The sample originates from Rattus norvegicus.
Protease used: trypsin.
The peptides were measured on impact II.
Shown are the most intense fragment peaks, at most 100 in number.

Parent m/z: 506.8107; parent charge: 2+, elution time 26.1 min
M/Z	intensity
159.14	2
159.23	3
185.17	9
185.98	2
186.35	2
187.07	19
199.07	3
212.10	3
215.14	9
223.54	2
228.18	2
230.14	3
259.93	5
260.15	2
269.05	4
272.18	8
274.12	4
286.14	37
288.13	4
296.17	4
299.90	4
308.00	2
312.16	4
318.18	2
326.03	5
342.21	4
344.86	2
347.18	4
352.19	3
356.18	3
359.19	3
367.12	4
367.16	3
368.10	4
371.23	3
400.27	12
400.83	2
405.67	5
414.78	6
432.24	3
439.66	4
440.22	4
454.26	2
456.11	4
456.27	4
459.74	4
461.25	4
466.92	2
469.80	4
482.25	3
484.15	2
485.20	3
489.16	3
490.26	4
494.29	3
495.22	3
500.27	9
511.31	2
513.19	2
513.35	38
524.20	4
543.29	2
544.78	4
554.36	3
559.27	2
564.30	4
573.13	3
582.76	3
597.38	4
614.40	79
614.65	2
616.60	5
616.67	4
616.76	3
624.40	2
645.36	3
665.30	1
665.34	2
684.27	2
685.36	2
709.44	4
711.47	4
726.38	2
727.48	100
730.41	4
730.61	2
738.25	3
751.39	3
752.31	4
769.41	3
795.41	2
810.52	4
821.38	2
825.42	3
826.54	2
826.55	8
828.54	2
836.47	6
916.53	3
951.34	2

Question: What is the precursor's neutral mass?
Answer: 1011.607 Da, the result of (m/z minus 1.00728) times 2.

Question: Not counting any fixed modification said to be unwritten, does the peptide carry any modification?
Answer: Nope.

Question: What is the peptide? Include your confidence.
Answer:
1) GEVITLKPR	99%

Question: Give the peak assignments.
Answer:
* 187.07 = b2
* 215.14 = internal IT
* 286.14 = b3
* 371.23 = b7^2
* 400.27 = y3
* 469.80 = y8-NH3^2
* 500.27 = b5
* 513.35 = y4
* 597.38 = y5-NH3
* 614.40 = y5
* 727.48 = y6
* 826.55 = y7

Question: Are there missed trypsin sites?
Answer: No missed sites.

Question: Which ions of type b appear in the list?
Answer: b2, b3, b5 and b7.